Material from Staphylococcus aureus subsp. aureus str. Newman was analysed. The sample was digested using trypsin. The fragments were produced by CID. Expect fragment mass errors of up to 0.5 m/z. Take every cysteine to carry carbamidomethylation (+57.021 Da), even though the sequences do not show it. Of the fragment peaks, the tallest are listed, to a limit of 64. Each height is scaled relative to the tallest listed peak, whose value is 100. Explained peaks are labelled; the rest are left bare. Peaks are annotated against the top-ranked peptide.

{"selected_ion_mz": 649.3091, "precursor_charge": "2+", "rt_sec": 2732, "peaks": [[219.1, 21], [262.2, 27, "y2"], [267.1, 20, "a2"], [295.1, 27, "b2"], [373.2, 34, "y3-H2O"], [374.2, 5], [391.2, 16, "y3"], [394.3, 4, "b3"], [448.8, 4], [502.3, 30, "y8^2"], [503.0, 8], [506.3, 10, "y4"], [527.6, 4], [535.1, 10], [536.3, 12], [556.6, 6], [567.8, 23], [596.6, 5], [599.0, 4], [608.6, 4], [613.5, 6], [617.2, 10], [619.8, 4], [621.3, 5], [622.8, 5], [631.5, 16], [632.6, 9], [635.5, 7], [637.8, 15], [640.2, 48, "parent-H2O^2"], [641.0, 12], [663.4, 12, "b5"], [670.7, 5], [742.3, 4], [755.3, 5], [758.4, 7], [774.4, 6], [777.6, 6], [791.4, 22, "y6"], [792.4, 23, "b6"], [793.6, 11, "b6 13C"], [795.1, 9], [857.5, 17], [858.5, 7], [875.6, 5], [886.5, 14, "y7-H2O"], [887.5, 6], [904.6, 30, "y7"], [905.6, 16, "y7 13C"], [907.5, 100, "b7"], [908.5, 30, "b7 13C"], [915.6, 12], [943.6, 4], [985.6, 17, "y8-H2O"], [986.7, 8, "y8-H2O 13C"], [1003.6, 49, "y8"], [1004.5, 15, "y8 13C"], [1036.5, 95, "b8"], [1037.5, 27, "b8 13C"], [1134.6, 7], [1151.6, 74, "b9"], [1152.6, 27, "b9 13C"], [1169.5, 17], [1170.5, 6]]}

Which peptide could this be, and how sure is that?
- YMVIREDEDK 0.99

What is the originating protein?
Small ribosomal subunit protein bS6 (rpsF, A6QE47), residues 89 to 98.

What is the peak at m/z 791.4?
The peak at m/z 791.4 belongs to y6, i.e. the last 6 residues (REDEDK), charge 1+.

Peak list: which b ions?
b2, b3, b5, b6, b7, b8 and b9.